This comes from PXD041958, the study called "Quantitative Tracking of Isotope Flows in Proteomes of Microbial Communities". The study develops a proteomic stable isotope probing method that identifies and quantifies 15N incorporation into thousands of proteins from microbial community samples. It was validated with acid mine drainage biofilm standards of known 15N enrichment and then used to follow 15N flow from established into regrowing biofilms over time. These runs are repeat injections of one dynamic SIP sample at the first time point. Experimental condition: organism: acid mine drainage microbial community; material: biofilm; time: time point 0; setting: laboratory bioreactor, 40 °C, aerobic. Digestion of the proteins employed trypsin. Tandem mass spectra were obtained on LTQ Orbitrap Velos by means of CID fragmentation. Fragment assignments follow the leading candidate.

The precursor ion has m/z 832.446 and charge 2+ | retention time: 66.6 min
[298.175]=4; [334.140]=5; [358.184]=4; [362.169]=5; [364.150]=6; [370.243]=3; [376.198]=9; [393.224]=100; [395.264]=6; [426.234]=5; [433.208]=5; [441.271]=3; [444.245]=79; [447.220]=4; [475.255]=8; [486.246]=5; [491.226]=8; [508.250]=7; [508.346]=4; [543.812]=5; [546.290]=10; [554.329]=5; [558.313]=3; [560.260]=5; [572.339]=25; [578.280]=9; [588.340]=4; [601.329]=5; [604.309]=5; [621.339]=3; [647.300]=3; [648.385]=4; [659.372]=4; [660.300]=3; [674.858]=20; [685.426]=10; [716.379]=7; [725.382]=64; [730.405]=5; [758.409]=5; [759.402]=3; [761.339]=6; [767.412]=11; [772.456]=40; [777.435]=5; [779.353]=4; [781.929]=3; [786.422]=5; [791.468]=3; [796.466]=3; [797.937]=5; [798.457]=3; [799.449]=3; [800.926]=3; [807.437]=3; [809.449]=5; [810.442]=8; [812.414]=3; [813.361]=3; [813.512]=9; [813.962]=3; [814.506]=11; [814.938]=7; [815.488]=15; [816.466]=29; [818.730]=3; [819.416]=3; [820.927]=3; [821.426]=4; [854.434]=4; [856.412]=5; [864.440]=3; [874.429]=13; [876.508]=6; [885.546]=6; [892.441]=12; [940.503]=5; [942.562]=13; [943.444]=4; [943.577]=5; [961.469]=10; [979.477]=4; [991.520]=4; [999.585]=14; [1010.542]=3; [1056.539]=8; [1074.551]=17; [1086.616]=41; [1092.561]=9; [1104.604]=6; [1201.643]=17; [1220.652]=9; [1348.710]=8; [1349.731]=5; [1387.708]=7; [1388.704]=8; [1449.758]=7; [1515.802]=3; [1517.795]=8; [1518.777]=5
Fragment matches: 444.245 is y4 | 572.339 is y5 | 685.426 is y6 | 772.456 is y7 | 885.546 is y8 | 942.562 is y9 | 999.585 is y10 | 1086.616 is y11 | 543.812 is y11 2+ | 1201.643 is y12 | 601.329 is y12 2+ | 1348.710 is y13 | 674.858 is y13 2+ | 1449.758 is y14 | 725.382 is y14 2+ | 781.929 is y15 2+ | 578.280 is b5 | 779.353 is b8 | 892.441 is b9 | 979.477 is b10 | 1092.561 is b11 | 1220.652 is b12 | 1517.795 is b15 | 759.402 is b15 2+ | 426.234 is y4-H2O | 554.329 is y5-H2O | 716.379 is y14-H2O 2+ | 298.175 is b3-H2O | 647.300 is b6-H2O | 761.339 is b8-H2O | 874.429 is b9-H2O | 961.469 is b10-H2O | 1074.551 is b11-H2O | 364.150 is int TFD
Putative peptide: TLTFDSGGISLKPAEK (prob. 0.99)
Formula: C74H122N18O25
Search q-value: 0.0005
Precursor neutral mass: 1662.877 Da
Stretches of unproven order: P13-E15